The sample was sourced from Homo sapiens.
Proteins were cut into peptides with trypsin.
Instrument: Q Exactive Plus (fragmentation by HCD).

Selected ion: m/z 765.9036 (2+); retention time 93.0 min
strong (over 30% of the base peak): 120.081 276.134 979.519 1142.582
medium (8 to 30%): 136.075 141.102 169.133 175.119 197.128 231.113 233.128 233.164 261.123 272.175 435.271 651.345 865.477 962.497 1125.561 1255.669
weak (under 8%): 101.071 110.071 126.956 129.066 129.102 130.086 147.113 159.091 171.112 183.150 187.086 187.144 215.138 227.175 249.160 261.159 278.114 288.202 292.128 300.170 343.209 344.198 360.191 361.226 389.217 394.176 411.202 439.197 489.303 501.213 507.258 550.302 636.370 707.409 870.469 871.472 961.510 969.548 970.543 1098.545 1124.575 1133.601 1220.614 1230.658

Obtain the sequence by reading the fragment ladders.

The precursor sits at m/z 765.9036 with charge 2+, so the neutral mass is 1529.793 Da.

y ladder (C-terminus first), start = water + proton (19.018):
y1 175.119: +156.101 = R
y2 288.202: +113.083 = L/I
y3 435.271: +147.069 = F
y4 550.302: +115.031 = D
y5 651.345: +101.043 = T
y7 865.477: +214.132 = a gap, perhaps L/I + T
y8 979.519: +114.042 = N
y9 1142.582: +163.063 = Y
y10 1255.669: +113.087 = L/I
Intact peptide (MH+) less the final y ion: 275.13 = a gap, perhaps F + Q, or K + M(+15.99)

b series | from N-terminus | start H+ (1.007):
b? 129.066: +128.059 = a gap, perhaps Q, or A + G
b? 276.134: +147.068 = F
b? 389.217: +113.083 = L/I

These steps get as far as {128.059}FLYN{214.132}TDFLR, leaving the gaps open. Each L may be isoleucine.

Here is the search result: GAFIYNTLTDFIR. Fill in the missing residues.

Gap 128.059 -> GA (128.059)
Gap 214.132 -> TL (214.132)
Whole peptide: calculated 1529.788 Da, measured 1529.793.

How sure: confident
Assigned peaks:
mz,ion
120.081,immonium F
1142.582,y9+
276.134,b3+
979.519,y8+
435.271,y3+
197.128,internal TL-H2O
175.119,y1+
865.477,y7+
136.075,immonium Y
233.164,internal FI-CO
651.345,y5+
1125.561,y9-NH3+
962.497,y8-NH3+
1255.669,y10+
550.302,y4+
389.217,b4+
961.510,y8-H2O+
261.159,internal FI
1124.575,y9-H2O+
288.202,y2+
215.138,internal TL
101.071,a2+
187.144,internal TL-CO
278.114,internal YN
129.066,b2+
Likely also present: IWPYVYAFLQTK/2 at m/z 764.92, with y1+ 147.113, b2+ 300.170, y4+ 489.303, y5+ 636.370, y6+ 707.409, y7+ 870.469